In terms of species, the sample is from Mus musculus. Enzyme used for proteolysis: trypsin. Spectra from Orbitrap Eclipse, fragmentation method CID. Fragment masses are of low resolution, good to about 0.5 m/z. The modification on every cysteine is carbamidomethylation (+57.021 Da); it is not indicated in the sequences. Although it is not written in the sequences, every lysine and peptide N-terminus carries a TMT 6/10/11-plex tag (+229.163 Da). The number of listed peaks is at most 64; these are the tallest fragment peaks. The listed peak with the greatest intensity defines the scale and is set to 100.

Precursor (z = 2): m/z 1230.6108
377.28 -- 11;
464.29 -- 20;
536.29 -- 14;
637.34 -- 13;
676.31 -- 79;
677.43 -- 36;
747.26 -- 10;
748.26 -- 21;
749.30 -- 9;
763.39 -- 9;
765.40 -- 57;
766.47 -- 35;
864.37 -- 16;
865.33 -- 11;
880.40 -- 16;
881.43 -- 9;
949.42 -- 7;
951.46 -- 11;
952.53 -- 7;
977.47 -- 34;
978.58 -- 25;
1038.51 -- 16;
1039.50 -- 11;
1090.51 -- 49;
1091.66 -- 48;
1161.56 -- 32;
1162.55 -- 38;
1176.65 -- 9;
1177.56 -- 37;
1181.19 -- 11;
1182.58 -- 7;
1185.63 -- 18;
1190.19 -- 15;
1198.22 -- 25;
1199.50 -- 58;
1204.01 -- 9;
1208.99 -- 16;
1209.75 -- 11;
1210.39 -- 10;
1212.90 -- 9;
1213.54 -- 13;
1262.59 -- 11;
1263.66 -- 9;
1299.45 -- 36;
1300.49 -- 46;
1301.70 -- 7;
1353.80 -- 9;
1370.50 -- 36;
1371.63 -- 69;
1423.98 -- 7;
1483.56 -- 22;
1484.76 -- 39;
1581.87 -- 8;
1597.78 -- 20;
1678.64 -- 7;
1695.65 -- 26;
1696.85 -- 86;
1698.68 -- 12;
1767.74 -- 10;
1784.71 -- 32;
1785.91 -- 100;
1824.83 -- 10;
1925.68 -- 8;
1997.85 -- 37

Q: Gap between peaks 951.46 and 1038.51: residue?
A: Between the peaks lies a gap of 87.05, matching serine (S), for which the residue mass is 87.03.

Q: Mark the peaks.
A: {"b1+": 377.28, "b2+": 464.29, "y2+": 536.29, "y3+": 637.34, "b4+": 676.31, "b4+ M+1": 677.43, "y4-H2O+": 747.26, "y4-NH3+": 748.26, "y4-NH3+ M+1": 749.30, "b5+": 763.39, "y4+": 765.40, "y4+ M+1": 766.47, "b6+": 864.37, "b6+ M+1": 865.33, "y5+": 880.40, "y5+ M+1": 881.43, "a7+": 949.42, "y6+": 951.46, "y6+ M+1": 952.53, "b7+": 977.47, "b7+ M+1": 978.58, "y7+": 1038.51, "y7+ M+1": 1039.50, "b8+": 1090.51, "b9+": 1161.56, "b10+": 1262.59, "b10+ M+1": 1263.66, "y9+": 1299.45, "y10+": 1370.50, "y11+": 1483.56, "b14-NH3+": 1678.64, "b14+": 1695.65, "y14-NH3+": 1767.74, "y14+": 1784.71}

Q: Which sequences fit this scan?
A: FSPDSTLLATCSADQTCK 0.99

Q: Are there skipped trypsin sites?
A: Missed sites: 0.